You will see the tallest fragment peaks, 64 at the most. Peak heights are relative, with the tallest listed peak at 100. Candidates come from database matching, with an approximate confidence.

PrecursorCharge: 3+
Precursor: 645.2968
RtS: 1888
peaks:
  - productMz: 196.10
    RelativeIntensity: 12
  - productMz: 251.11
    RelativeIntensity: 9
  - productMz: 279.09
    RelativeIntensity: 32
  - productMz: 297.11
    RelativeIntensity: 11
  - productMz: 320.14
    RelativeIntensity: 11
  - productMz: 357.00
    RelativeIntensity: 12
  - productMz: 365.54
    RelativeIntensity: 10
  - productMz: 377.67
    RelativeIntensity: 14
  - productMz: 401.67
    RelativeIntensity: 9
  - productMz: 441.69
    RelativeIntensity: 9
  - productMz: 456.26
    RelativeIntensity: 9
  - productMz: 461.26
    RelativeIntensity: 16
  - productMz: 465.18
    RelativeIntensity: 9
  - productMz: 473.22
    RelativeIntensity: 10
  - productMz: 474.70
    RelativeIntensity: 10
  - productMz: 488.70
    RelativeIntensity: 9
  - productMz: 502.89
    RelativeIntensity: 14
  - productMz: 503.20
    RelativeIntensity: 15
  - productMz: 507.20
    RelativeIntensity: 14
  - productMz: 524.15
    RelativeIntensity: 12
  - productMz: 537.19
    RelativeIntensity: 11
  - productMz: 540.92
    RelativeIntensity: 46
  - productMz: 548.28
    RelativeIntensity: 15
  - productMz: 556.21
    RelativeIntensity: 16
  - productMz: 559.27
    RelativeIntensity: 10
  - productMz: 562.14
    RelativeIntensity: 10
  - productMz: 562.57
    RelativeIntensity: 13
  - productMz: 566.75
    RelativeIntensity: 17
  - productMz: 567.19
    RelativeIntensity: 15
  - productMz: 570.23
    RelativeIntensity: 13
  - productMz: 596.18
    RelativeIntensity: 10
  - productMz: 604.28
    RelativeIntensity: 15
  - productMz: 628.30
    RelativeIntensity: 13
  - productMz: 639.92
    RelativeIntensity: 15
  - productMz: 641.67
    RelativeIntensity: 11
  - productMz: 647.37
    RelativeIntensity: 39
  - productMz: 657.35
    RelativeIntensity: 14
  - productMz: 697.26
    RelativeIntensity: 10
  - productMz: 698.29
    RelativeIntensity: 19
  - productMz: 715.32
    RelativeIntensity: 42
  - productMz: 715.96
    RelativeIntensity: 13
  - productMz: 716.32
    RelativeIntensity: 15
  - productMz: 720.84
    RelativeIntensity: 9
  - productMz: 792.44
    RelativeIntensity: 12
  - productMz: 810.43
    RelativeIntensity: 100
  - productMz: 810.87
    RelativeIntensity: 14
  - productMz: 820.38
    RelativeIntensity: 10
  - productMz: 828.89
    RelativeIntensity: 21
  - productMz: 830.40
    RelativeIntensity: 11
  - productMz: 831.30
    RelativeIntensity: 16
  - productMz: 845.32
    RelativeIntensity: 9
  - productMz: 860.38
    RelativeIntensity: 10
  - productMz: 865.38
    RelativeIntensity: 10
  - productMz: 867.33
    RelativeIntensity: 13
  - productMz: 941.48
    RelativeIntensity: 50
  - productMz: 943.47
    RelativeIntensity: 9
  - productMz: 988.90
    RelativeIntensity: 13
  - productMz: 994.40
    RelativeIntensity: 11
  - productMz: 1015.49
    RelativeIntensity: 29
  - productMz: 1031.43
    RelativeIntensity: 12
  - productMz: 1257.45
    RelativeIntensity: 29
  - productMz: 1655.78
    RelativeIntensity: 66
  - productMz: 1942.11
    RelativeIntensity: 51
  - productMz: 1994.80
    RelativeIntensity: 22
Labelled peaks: 251.11 a2+, 279.09 b2+, 461.26 y4+, 473.22 PFNN internal, 647.37 y6+, 792.44 y7-H2O+, 810.43 y7+, 941.48 y8+, 1655.78 y14+
Suggested sequence: YDPFNNNQMYSVNSIK - 90%
PTMs: none | Molecular formula: C85H124N22O28S | Monoisotopic mass: 1932.8676 Da | Precursor mass error: +0.5 ppm | Explained intensity: 29% | Bond coverage: 5 of 15 | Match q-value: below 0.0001 | Neutral mass: 1932.869 Da | Stretches of unproven order: Y1-D2, P3-Q8, S11-V12, N13-K16

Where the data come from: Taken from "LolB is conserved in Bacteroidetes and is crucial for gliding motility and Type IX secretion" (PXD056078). Sample species: Flavobacterium johnsoniae. Proteins were subjected to digestion with trypsin. Mass spectrometer used: timsTOF Pro.